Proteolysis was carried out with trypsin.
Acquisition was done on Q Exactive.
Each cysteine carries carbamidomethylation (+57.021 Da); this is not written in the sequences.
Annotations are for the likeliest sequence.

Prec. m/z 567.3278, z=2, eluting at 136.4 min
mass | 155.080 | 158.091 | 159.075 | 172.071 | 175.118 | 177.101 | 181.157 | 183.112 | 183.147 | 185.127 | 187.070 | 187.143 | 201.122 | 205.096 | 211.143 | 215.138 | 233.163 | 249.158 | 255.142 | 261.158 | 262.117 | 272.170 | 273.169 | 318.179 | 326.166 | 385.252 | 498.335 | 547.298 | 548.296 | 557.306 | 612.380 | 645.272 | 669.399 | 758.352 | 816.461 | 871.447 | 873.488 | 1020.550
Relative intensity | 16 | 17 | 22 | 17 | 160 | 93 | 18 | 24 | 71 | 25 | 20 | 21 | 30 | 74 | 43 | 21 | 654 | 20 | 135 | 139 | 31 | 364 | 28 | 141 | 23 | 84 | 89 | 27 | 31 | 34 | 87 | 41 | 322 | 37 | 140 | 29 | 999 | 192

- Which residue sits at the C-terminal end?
  R = arginine.

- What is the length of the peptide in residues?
  10 amino acid residues.

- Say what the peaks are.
  175.12 y_1, 272.17 y_2, 385.25 y_3, 498.34 y_4, 612.38 y_5, 669.40 y_6, 816.46 y_7, 873.49 y_8, 1020.55 y_9, 261.16 b_2, 318.18 b_3, 158.09 y_1-NH3, 255.14 y_2-NH3, 233.16 a_2, 172.07 internal GN, 177.10 internal FG-CO, 183.15 internal IP-CO, 205.10 internal FG, 211.14 internal IP, 262.12 internal GFG

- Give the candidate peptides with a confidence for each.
  LFGFGNLIPR - 0.99